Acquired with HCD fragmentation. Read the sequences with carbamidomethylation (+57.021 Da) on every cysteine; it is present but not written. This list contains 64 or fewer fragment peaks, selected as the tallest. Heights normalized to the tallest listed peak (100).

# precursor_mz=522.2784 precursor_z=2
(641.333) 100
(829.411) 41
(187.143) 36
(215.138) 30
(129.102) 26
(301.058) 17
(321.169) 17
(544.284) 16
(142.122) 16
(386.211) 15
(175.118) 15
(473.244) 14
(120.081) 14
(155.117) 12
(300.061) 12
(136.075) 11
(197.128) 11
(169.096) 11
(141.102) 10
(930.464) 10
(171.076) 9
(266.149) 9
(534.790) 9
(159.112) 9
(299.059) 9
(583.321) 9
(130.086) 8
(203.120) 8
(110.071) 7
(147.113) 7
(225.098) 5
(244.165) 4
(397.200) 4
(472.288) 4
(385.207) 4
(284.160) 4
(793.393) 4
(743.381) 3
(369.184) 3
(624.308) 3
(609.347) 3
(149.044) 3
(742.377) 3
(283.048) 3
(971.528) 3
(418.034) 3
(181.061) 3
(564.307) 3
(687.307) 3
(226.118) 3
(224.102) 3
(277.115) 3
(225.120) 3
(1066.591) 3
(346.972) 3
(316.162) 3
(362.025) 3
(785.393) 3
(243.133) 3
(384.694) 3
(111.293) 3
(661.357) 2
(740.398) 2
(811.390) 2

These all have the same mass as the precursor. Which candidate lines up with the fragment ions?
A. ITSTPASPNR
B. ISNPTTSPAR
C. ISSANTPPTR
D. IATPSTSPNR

A, namely ITSTPASPNR. The matched b and y ions number 10 for A, 3 for B, 3 for C and 4 for D.

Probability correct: 0.99
Annotation: {"y6": 641.333, "y8": 829.411, "a2": 187.143, "b2": 215.138, "y6^2": 321.169, "y5": 544.284, "y3": 386.211, "y1": 175.118, "y4": 473.244, "b2-H2O": 197.128, "int. PA": 169.096, "int. PA-CO": 141.102, "y9": 930.464, "b4-H2O": 385.207, "b3-H2O": 284.160, "y3-NH3": 369.184, "y6-NH3": 624.308, "y7": 742.377, "y8-H2O": 811.390}